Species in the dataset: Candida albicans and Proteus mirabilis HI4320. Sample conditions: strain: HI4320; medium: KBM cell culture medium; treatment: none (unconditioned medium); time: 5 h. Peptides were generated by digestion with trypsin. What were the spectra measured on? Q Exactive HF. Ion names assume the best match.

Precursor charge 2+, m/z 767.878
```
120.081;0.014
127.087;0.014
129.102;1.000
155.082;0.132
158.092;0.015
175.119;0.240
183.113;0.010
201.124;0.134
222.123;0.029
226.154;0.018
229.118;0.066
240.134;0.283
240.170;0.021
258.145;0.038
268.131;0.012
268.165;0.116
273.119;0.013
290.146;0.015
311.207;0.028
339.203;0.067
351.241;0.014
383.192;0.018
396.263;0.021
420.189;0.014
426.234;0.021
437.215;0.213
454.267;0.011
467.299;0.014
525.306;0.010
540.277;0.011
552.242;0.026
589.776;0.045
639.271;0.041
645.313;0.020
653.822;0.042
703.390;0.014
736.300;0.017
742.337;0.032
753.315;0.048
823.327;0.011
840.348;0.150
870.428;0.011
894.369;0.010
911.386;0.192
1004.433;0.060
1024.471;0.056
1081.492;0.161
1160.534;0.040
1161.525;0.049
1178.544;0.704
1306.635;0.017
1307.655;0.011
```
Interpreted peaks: 120.081 imm. F | 127.087 PG-CO internal | 155.082 PG internal | 158.092 y1-NH3 | 175.119 y1 | 201.124 a2 | 226.154 KP internal | 229.118 b2 | 240.134 EK-H2O internal | 258.145 EK internal | 268.165 PGL internal | 273.119 y2-NH3 | 290.146 y2 | 339.203 b3-H2O | 396.263 KPGL internal | 420.189 y3-NH3 | 426.234 PGLAS internal | 437.215 y3 | 454.267 b4 | 540.277 PGLASN internal | 552.242 y4 | 589.776 y11 2+ | 639.271 y5 | 645.313 y12-NH3 2+ | 653.822 y12 2+ | 753.315 y6 | 823.327 y7-NH3 | 840.348 y7 | 911.386 y8 | 1024.471 y9 | 1081.492 y10 | 1160.534 y11-H2O | 1161.525 y11-NH3 | 1178.544 y11 | 1306.635 y12
Sequence: VEKPGLASNSDFDR, probability 0.99
Modifications: none | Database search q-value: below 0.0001 | From protein: Exported protein (PMI1199, B4ETS9) | Species: Proteus mirabilis | Precursor neutral mass: 1533.741 Da | Residues whose order the peaks leave open: V1-E2